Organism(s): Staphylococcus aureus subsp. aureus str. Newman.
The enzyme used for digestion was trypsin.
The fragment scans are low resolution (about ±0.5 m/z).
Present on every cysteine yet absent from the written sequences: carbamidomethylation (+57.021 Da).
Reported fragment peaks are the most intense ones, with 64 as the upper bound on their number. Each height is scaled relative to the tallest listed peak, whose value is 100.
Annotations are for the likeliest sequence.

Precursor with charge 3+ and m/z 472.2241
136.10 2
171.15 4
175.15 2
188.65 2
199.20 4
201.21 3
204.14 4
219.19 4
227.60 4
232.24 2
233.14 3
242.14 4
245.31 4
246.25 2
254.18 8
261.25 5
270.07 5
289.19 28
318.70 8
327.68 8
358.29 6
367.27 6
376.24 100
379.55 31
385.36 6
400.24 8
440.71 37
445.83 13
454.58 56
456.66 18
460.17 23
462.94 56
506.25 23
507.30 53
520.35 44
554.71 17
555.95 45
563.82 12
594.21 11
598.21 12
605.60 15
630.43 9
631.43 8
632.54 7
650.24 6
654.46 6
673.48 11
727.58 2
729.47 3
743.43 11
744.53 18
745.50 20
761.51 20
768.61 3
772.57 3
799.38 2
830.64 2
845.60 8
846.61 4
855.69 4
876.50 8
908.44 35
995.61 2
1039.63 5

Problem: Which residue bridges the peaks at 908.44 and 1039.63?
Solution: The spacing comes out at 131.19. That corresponds to methionine (M), residue mass 131.04.

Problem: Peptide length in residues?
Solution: Residue count: 12.

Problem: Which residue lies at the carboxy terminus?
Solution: R (arginine).

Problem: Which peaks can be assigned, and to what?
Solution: 175.15 is y1+ | 188.65 is y4++ | 232.24 is y2+ | 233.14 is a2+ | 254.18 is y5++ | 261.25 is b2+ | 289.19 is y3+ | 318.70 is y6-H2O++ | 327.68 is y6++ | 358.29 is y4-H2O+ | 376.24 is y4+ | 400.24 is y7-H2O++ | 445.83 is b7-H2O++ | 454.58 is b7++ | 460.17 is y8++ | 507.30 is y5+ | 520.35 is b8++ | 554.71 is b9-H2O++ | 563.82 is b9++ | 598.21 is b5+ | 654.46 is y6+ | 743.43 is b6-H2O+ | 761.51 is b6+ | 799.38 is y7-H2O+ | 908.44 is b7+ | 1039.63 is b8+

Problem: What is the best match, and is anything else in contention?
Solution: YPHVTYFMSGGR
Confidence: 99%